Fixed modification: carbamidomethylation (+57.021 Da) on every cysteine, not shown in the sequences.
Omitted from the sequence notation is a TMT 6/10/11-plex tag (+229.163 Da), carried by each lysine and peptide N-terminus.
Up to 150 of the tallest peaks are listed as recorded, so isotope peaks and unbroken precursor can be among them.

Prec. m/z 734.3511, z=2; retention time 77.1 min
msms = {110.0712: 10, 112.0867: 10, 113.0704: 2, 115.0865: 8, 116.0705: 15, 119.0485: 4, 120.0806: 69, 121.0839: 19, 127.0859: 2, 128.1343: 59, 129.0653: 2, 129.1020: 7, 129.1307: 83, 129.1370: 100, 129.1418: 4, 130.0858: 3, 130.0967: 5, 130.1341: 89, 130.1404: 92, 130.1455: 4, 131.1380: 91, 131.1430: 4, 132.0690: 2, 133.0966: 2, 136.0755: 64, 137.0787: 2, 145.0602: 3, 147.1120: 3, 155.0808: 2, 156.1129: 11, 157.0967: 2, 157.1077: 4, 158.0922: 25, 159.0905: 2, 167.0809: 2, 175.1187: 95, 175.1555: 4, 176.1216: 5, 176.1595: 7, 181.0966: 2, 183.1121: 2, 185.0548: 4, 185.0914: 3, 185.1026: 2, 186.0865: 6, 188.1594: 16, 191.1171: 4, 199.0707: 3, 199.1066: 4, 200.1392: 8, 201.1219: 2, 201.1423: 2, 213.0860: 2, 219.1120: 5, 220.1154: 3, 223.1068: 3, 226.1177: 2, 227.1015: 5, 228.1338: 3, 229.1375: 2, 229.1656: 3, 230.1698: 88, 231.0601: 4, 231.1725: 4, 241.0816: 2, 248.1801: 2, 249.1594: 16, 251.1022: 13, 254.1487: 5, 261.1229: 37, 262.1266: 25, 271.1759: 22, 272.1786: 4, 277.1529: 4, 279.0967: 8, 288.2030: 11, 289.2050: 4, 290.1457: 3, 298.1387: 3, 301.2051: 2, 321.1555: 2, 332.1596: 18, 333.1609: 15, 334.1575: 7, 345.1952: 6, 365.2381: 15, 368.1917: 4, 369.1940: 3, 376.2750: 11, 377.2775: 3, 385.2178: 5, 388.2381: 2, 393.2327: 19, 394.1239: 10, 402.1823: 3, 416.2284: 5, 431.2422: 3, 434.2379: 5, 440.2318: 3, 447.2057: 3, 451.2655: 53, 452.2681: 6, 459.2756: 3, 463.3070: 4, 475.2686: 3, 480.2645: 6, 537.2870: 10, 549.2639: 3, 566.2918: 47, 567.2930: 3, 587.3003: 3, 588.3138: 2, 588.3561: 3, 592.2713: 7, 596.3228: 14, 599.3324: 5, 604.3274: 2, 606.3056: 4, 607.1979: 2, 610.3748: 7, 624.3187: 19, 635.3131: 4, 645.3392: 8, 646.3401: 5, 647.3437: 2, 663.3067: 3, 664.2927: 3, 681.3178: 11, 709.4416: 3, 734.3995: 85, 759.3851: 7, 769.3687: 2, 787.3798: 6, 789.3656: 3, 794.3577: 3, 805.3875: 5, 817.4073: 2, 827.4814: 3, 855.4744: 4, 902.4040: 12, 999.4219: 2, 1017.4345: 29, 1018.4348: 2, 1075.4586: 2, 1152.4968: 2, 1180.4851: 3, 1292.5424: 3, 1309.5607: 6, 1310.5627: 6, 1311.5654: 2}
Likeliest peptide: YSGSYN(+0.98)DYLR 99%
Chemical formula: C63[13C]4H95N14[15N]O22
Calculated monoisotopic mass: 1466.6881 Da
Precursor mass error: -0.3 ppm
Explained intensity: 67%
Cleavages seen: 9 of 9
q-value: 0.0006
Species: Homo sapiens
Observed mass: 1466.688 Da
Order taken from the database: none
Fragment matches:
175.1187 y1 +R
288.2030 y2 +L
451.2655 y3 +Y
566.2918 y4 +D
681.3178 y5 +N(+0.98)
1075.4586 y9
393.2327 b1 +Y
480.2645 b2 +S
537.2870 b3 +G
624.3187 b4 +S
787.3798 b5 +Y
902.4040 b6 +N(+0.98)
1017.4345 b7 +D
157.1077 y1-H2O
158.0922 y1-NH3
271.1759 y2-NH3
434.2379 y3-NH3
549.2639 y4-NH3
663.3067 y5-H2O
664.2927 y5-NH3
332.1596 y5-H2O²⁺
606.3056 b4-H2O
769.3687 b5-H2O
999.4219 b7-H2O
365.2381 a1
596.3228 a4
759.3851 a5
145.0602 internal SG
223.1068 internal SY-CO
231.0601 internal N(+0.98)D
249.1594 internal YL-CO
251.1022 internal SY
277.1529 internal YL
279.0967 internal YN(+0.98)
394.1239 internal YN(+0.98)D
112.0867 R-NH3 immonium
136.0755 Y immonium
230.1698 intact tag
128.1343 tag reporter
129.1307 tag reporter
129.1370 tag reporter
129.1418 tag reporter
130.1341 tag reporter
130.1404 tag reporter
130.1455 tag reporter
131.1380 tag reporter
131.1430 tag reporter
137.0787 Y immonium M+1
176.1216 y1 M+1
231.1725 intact tag M+1
272.1786 y2-NH3 M+1
289.2050 y2 M+1
452.2681 y3 M+1
567.2930 y4 M+1
1018.4348 b7 M+1

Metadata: The origin of the sample is Homo sapiens. Recorded for this sample: strain: KKU-100; material: biliary tract cancer cells; extract: whole proteome. Protein cleavage by trypsin. MS used: Q Exactive.